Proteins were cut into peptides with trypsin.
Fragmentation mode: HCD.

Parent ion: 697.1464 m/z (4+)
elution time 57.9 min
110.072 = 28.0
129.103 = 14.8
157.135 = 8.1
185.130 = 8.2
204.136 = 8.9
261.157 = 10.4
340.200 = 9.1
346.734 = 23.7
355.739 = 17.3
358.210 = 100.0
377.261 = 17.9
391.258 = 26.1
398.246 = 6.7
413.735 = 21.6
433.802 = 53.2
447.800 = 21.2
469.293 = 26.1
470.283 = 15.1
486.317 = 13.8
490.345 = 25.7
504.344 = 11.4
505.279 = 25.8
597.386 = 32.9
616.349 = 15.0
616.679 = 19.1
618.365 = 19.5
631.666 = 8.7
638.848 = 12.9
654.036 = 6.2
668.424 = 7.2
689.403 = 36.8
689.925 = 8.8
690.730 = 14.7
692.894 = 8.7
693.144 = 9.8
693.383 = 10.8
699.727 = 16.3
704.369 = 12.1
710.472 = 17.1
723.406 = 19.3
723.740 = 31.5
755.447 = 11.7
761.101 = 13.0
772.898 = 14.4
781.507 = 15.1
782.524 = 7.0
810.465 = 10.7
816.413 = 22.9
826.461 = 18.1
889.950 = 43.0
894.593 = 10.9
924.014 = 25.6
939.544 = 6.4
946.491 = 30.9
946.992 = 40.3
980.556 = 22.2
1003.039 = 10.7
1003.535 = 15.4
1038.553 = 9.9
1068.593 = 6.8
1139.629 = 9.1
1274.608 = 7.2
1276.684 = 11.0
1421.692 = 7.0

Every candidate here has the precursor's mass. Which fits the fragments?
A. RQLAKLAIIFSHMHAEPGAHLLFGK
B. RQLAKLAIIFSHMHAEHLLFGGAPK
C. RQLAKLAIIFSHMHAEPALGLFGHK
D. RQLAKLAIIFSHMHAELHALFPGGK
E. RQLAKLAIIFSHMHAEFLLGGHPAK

D - RQLAKLAIIFSHMHAELHALFPGGK. Matches among the b and y ions: 28 for A, 29 for B, 27 for C, 38 for D and 28 for E.

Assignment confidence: secure, 99%
Peak assignments:
y2: 204.136
y3: 261.157
y4: 358.210
y5: 505.279
y6: 618.365
y7: 689.403
y8: 826.461
y8 2+: 413.735
y9: 939.544
y10: 1068.593
y11: 1139.629
y12: 1276.684
y12 2+: 638.848
y13 2+: 704.369
y14 2+: 772.898
y15 2+: 816.413
y16 2+: 889.950
y17 2+: 946.491
y18 2+: 1003.039
y19 2+: 1038.553
b4: 469.293
b5: 597.386
b6: 710.472
b6 2+: 355.739
b7: 781.507
b7 2+: 391.258
b8: 894.593
b8 2+: 447.800
b9 2+: 504.344
b12 2+: 689.925
b13 2+: 755.447
b16 2+: 924.014
b16 3+: 616.349
b17 2+: 980.556
b17 3+: 654.036
b18 3+: 699.727
b19 3+: 723.406
b20 3+: 761.101
y1-H2O: 129.103
y4-H2O: 340.200
b6-H2O 2+: 346.734
p-NH3 4+: 692.894
int(LA-CO): 157.135
int(LA): 185.130
imm. H: 110.072
b16 3+ M+1: 616.679
p-NH3 4+ M+1: 693.144
b19 3+ M+1: 723.740
y17 2+ M+1: 946.992
y18 2+ M+1: 1003.535